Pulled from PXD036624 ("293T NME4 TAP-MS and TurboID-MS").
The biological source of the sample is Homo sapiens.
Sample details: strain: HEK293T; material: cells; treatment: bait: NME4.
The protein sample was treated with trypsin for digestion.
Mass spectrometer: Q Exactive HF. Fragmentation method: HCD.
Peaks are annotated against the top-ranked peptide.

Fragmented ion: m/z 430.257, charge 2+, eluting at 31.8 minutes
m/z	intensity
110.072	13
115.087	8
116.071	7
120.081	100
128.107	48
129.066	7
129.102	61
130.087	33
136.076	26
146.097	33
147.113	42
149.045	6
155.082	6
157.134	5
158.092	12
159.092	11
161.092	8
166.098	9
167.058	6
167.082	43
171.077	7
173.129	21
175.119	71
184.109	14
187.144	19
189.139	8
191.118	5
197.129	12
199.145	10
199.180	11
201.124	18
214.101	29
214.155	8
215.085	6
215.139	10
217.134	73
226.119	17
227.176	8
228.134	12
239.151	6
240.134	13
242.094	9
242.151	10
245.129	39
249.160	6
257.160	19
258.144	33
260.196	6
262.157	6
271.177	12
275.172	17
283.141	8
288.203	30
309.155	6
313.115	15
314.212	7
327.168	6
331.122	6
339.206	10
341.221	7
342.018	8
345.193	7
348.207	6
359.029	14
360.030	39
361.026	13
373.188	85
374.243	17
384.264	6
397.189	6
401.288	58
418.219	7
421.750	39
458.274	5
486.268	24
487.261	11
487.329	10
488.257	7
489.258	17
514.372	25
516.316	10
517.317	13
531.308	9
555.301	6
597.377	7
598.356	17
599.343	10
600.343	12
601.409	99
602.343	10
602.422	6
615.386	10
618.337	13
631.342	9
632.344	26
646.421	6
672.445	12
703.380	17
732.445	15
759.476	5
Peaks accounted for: 120.081 [immonium F] | 129.102 [y1-H2O] | 130.087 [y1-NH3] | 146.097 [a1] | 147.113 [y1] | 217.134 [a2] | 245.129 [b2] | 257.160 [y2-H2O] | 258.144 [y2-NH3] | 275.172 [y2] | 341.221 [int(QIV)] | 345.193 [a3] | 373.188 [b3] | 374.243 [y3] | 421.750 [prec-NH3++] | 458.274 [a4] | 486.268 [b4] | 487.329 [y4] | 598.356 [y5-NH3] | 615.386 [y5]
Proposed sequence: [Delta:H(2)C(2)]-FAQIVQK (prob. 90%)
Modified residues: an acetaldehyde adduct on the N-terminus
Theoretical neutral mass: 858.4963 Da
Intensity explained: 37%
Cleavages seen: 5 of 6
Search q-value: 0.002
Protein's organism: Homo sapiens
Measured neutral mass: 858.499 Da